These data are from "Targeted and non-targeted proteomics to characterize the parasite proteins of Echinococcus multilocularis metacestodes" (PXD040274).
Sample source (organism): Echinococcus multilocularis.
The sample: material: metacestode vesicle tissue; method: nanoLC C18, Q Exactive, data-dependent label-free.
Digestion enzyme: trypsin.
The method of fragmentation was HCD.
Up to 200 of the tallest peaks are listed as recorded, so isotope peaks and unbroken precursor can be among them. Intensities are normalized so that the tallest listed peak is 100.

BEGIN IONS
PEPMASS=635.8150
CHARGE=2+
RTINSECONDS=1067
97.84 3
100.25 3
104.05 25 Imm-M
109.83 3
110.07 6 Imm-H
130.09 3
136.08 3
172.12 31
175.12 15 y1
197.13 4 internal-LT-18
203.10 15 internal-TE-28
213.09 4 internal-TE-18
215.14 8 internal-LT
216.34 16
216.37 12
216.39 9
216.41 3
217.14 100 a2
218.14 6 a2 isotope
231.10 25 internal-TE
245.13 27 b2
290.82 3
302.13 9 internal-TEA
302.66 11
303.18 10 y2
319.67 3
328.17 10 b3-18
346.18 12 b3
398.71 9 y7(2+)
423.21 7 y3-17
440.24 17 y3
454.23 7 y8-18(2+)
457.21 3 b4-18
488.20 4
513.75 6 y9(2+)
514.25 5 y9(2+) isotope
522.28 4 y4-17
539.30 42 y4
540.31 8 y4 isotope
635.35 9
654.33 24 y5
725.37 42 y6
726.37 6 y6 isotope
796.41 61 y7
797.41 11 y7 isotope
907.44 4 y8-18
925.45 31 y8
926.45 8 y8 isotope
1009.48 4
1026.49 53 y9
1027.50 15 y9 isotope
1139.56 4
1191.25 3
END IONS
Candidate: MLTEAADVHQR, 99%
Modified residues: none
Precursor mass error: +1.5 ppm
Explained intensity: 84%
Precursor neutral mass: 1269.615 Da
Residues the ladder does not order: M1-L2